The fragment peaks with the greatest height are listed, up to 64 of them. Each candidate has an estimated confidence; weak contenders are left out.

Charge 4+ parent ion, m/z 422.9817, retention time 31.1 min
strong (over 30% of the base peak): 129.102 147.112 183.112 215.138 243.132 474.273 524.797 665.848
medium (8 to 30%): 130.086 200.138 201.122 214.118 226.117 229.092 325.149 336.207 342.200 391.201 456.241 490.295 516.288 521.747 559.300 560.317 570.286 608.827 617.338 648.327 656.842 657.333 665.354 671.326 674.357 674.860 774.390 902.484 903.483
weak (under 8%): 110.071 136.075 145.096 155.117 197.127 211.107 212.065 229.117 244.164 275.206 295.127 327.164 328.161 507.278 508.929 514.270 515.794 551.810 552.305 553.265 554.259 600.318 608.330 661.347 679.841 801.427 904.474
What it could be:
1. IEVNNATARVMTNKK, probability 0.99
PTMs: none | Calculated mass: 1687.9039 Da | Precursor mass error: -3.7 ppm | Matched intensity: 65% | Backbone bonds with an ion: 9 of 14 | Neutral mass: 1687.898 Da
Fragment matches: y1-18 at 129.10, y1-17 at 130.09, y1 at 147.11, int(EV-28) at 201.12, int(EV-18) at 211.11, int(VN) at 214.12, a2 at 215.14, int(NN) at 229.09, int(EV) at 229.12, b2 at 243.13, y2 at 275.21, int(VNN) at 328.16, b3 at 342.20, b4 at 456.24, y8(2+) at 474.27, y4 at 490.30, y9-18(2+) at 515.79, y9-17(2+) at 516.29, y9(2+) at 524.80, y10(2+) at 560.32, b5 at 570.29, y11-18(2+) at 608.33, y11-17(2+) at 608.83, y11(2+) at 617.34, y12-18(2+) at 665.35, y12-17(2+) at 665.85, y12(2+) at 674.36, y12(2+) 13C at 674.86

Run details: Taxonomy: Homo sapiens. Enzyme used for proteolysis: trypsin. The peptide ions were fragmented by HCD.